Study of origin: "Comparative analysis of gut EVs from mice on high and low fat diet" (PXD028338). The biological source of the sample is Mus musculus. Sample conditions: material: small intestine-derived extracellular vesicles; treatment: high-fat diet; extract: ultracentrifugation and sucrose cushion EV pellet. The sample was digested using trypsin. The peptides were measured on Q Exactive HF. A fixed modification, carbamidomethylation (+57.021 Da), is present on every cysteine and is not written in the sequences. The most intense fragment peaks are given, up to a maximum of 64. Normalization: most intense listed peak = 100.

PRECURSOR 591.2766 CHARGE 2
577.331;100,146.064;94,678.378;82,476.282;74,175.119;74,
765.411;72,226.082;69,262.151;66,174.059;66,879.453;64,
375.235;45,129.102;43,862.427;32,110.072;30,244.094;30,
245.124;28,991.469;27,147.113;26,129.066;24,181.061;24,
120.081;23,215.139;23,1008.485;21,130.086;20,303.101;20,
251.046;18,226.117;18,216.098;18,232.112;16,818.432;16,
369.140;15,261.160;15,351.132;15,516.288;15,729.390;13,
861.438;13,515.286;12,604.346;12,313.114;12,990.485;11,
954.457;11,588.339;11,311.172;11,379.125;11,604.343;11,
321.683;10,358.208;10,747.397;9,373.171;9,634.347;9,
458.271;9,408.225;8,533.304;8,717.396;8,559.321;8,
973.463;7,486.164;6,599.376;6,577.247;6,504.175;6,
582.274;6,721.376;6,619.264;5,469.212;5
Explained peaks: 146.064 = a1 | 174.059 = b1 | 175.119 = y1 | 215.139 = internal-TI | 216.098 = internal-EN-CO | 226.082 = internal-EN-H2O | 244.094 = internal-EN | 245.124 = y2-NH3 | 262.151 = y2 | 303.101 = b2 | 358.208 = y3-NH3 | 375.235 = y3 | 458.271 = y4-H2O | 476.282 = y4 | 486.164 = b4-H2O | 504.175 = b4 | 559.321 = y5-H2O | 577.331 = y5 | 582.274 = precursor-H2O 2+ | 678.378 = y6 | 747.397 = y7-H2O | 765.411 = y7 | 861.438 = y8-H2O | 862.427 = y8-NH3 | 879.453 = y8 | 990.485 = y9-H2O | 991.469 = y9-NH3
Interpretation: (ac)-MENSTTTISR
Match confidence: near certain, 99%
Theoretical neutral mass: 1180.5394 Da; Intensity explained: 67%; Bond coverage: 9 of 9; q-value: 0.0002; Taxon: Mus musculus; Observed mass: 1180.539 Da